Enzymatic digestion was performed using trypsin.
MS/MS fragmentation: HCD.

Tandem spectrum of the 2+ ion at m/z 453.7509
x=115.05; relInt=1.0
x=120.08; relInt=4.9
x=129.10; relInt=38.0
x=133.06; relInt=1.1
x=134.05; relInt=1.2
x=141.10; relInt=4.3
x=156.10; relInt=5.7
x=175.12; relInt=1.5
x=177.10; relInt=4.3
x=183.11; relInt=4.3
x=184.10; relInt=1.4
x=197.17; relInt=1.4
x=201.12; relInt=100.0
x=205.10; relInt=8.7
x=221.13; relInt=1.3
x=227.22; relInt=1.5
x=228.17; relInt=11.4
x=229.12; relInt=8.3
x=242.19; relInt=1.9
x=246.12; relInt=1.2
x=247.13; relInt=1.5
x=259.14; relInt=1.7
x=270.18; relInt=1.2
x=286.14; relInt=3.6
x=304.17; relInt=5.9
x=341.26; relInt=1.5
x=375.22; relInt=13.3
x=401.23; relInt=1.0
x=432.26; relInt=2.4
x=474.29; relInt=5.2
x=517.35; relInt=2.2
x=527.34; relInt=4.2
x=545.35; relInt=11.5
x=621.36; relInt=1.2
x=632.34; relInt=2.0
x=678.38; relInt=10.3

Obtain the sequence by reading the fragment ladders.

At charge 2+, a precursor m/z of 453.7509 gives a neutral mass of 905.487 Da.

Reading from the C-terminal end, the y series starts at water plus a proton (19.018):
y1 134.05: +115.03 = D
y2 247.13: +113.08 = L/I
y3 375.22: +128.09 = K
y4 474.29: +99.07 = V
y5 621.36: +147.07 = F
y6 678.38: +57.02 = G
The last y ion falls 228.11 short of MH+, which corresponds to a gap (could be D + L/I, or E + V, in either order)

Starting from a proton (1.007), the b series reads from the N-terminus:
b2 229.12: +228.11 = a gap (could be D + L/I, or E + V, or M + P, in either order)
b3 286.14: +57.02 = G

Together the steps give (228.11 Da)GFVKLD, with each open stretch written as its mass. L is written for L/I.

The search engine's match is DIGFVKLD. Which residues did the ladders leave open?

The gap of 228.11 is DI, calculated 228.111.
Whole peptide: calculated 905.486 Da, measured 905.487.

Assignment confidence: high, 99%
Ions assigned: 134.05: y1 | 247.13: y2 | 375.22: y3 | 474.29: y4 | 621.36: y5 | 678.38: y6 | 229.12: b2 | 286.14: b3 | 201.12: a2 | 177.10: int(GF-CO) | 205.10: int(GF) | 228.17: int(VK) | 242.19: int(KL) | 304.17: int(GFV) | 341.26: int(VKL) | 432.26: int(GFVK) | 120.08: F immonium